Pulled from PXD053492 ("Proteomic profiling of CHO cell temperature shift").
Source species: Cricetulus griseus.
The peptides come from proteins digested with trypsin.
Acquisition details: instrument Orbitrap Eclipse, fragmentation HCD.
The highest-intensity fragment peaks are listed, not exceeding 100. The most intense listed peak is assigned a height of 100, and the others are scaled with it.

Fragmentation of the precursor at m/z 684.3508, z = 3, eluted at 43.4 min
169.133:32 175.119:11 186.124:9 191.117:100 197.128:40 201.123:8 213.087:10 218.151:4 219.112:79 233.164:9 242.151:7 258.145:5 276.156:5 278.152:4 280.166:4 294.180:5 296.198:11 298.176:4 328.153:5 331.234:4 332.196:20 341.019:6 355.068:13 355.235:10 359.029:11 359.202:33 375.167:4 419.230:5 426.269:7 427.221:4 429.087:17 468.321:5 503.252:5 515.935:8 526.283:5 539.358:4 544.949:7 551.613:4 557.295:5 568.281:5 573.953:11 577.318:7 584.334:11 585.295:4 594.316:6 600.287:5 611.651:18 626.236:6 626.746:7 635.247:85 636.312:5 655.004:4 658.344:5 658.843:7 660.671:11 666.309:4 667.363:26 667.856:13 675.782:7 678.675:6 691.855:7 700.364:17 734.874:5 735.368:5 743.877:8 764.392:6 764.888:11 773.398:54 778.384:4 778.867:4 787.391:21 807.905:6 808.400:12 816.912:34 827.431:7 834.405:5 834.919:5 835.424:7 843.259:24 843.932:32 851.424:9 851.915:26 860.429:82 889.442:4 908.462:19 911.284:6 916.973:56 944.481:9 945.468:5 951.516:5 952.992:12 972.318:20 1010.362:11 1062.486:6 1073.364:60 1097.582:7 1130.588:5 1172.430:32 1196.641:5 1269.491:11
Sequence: AFLSSPDHVNRPINGNGKQ
Confidence in the match: near certain
Formula: C88H139N29O28; Calculated monoisotopic mass: 2050.0344 Da; Precursor mass error: -1.9 ppm; Matched intensity: 47%; Bonds covered: 12 of 18; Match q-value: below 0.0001; Order not fixed by the main ion series: P6-D7, N10-R11, P12-N14, G15-N16, G17-K18
Fragment matches: a2 at 191.117, b16^2 at 860.429, b2 at 219.112, y17^2 at 916.973, y14^2 at 773.398, y15^2 at 816.912, b16-17^2 at 851.915, y12^2 at 667.363, b3 at 332.196, y17-17^2 at 908.462, y17^3 at 611.651, b18^2 at 952.992, y15-17^2 at 808.400, y18^3 at 660.671, y14-17^2 at 764.888, y16^3 at 573.953, internal PD at 213.087, b18-17^2 at 944.481, internal GK at 186.124, b16-18^2 at 851.424, internal LS at 201.123, y8 at 827.431, y10 at 1097.582, y12-17^2 at 658.843, y14-18^2 at 764.392, y15-18^2 at 807.905, parent-17^3 at 678.675, b4 at 419.230, y11 at 1196.641, y5 at 503.252, y2-17 at 258.145, b6-18 at 585.295